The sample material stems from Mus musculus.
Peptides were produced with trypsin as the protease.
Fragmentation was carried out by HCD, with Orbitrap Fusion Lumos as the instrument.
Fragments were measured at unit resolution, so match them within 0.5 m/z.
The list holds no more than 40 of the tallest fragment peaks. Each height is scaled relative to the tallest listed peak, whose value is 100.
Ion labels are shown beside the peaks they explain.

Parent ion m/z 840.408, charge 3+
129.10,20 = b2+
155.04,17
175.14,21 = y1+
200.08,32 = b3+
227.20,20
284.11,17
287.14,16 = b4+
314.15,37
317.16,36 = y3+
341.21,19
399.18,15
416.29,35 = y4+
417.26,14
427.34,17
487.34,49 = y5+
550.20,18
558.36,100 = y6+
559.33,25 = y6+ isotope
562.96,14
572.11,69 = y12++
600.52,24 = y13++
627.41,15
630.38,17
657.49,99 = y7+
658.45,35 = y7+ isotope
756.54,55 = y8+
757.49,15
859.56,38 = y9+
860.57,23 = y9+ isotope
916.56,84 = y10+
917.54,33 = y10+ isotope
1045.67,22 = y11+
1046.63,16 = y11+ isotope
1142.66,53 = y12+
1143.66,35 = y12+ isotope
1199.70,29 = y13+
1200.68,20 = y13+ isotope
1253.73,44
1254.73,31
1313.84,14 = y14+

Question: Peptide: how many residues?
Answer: The peptide has 27 residues.

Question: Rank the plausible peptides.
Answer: GAASSTDSLDTLSNGPEGCVVAAVAAR
How sure: 0.99

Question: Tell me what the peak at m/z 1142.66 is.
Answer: Peak at m/z 1142.66, assigned y12+: the last 12 residues (PEGCVVAAVAAR), charge 1+.